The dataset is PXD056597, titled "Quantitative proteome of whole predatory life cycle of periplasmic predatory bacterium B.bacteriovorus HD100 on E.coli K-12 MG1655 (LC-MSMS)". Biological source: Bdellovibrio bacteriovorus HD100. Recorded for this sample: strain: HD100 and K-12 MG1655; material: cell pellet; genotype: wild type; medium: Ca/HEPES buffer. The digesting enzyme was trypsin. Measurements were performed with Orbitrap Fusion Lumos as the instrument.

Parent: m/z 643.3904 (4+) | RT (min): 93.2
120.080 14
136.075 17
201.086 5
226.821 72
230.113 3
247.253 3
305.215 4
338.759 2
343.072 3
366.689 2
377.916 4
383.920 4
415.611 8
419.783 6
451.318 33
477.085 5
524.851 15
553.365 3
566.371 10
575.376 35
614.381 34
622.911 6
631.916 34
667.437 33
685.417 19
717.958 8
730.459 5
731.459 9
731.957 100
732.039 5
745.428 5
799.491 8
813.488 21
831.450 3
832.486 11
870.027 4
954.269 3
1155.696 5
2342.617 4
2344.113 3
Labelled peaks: y1 451.318 | y2 614.381 | y3 685.417 | y4 832.486 | b2^2 419.783 | b4^2 524.851 | b5^2 575.376 | b6^2 631.916 | b7^2 667.437 | b8^2 731.957 | b9^2 813.488 | b10^2 870.027 | b5-H2O^2 566.371 | b6-H2O^2 622.911 | AE internal 201.086 | F immonium 120.080 | Y immonium 136.075 | cleaved tag 305.215
Peptide call: (tmtpro)-K(tmtpro)TPLTLAEYLFAYK(tmtpro) (0.99)
Modified residues: a TMTpro tag on the N-terminus, a TMTpro tag on K1 and a TMTpro tag on K14 | Molecular formula: C105[13C]21H199N19[15N]6O30 | Calculated monoisotopic mass: 2569.5341 Da | Source protein: Uncharacterized protein (Bd2738, Q6MJN4) | Position in protein: 434-447 | Protein's organism: Bdellovibrio bacteriovorus | Precursor neutral mass: 2569.532 Da | Residues whose order the peaks leave open: K1-T2, P3-L4